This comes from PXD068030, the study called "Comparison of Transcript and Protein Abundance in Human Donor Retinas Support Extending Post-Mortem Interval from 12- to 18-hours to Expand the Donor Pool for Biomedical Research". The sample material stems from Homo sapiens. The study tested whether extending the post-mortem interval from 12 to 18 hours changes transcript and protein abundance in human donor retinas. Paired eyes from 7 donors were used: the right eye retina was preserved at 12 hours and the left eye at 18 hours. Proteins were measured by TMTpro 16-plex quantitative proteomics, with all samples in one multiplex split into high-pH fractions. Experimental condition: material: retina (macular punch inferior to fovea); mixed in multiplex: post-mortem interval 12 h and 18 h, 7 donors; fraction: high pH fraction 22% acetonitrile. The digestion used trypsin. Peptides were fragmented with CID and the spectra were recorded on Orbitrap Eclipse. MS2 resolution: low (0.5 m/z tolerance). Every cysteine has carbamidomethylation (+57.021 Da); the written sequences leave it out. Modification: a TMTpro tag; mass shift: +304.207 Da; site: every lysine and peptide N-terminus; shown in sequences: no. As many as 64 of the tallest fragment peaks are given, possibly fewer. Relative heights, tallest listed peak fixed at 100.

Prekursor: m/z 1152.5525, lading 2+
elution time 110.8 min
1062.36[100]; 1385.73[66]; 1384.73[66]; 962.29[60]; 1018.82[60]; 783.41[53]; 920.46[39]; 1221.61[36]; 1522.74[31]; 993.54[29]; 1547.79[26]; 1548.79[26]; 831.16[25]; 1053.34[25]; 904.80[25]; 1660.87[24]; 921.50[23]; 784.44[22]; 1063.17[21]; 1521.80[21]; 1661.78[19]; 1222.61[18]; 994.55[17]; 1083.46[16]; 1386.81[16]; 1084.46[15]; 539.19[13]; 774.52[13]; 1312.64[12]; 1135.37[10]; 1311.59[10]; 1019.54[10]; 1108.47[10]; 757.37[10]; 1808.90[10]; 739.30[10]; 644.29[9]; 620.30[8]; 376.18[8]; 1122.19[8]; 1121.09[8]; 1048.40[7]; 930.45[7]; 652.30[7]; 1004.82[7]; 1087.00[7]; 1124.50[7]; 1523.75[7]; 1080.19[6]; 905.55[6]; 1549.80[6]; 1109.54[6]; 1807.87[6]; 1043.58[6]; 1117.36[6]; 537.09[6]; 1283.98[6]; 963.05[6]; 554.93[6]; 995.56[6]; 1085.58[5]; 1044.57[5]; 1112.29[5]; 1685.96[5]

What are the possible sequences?
AEDYPIDLYYLM[Oxidation]DLSY
Conf.: 99%
Could also be: none close

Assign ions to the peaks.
[(376.18, "b1"), (620.30, "b3"), (644.29, "y5"), (739.30, "y6-H2O"), (757.37, "y6"), (783.41, "b4"), (784.44, "b4 iso1"), (920.46, "y7"), (921.50, "y7 iso1"), (993.54, "b6"), (994.55, "b6 iso1"), (1083.46, "y8"), (1108.47, "b7"), (1109.54, "b7 iso1"), (1221.61, "b8"), (1222.61, "b8 iso1"), (1311.59, "y10"), (1384.73, "b9"), (1385.73, "b9 iso1"), (1521.80, "y12"), (1547.79, "b10"), (1548.79, "b10 iso1"), (1660.87, "b11"), (1661.78, "b11 iso1"), (1807.87, "b12")]